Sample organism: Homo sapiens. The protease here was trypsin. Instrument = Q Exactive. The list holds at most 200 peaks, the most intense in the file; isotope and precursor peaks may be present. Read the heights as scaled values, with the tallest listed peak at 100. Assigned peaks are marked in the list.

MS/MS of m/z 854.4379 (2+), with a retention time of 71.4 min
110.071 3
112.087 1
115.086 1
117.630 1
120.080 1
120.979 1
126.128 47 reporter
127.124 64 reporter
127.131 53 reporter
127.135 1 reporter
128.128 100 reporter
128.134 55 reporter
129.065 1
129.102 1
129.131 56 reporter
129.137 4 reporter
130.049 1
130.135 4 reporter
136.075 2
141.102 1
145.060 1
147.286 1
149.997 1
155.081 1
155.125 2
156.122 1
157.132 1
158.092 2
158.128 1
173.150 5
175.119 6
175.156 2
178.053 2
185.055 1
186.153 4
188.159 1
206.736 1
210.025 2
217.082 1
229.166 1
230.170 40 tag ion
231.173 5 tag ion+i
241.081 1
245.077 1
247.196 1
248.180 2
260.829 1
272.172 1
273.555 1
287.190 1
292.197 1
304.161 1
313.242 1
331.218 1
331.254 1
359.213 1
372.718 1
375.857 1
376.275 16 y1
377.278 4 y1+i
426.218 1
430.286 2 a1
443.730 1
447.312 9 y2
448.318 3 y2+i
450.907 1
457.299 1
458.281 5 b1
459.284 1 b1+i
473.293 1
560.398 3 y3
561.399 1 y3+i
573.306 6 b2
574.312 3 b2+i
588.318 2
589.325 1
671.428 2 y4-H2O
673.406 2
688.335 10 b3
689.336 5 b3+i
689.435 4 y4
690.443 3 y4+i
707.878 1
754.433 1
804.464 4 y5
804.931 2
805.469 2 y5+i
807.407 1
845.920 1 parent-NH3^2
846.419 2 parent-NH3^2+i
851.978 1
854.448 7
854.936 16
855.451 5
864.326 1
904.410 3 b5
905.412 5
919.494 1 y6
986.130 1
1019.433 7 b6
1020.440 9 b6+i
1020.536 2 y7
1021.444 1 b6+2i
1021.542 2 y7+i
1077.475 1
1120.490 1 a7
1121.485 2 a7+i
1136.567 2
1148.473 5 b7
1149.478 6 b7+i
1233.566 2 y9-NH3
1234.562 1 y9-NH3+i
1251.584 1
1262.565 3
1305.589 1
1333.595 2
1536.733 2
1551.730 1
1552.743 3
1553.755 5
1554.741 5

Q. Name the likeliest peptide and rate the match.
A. [TMT6plex]-K[Succinyl]DDTDDEIAK[TMT6plex] - 90%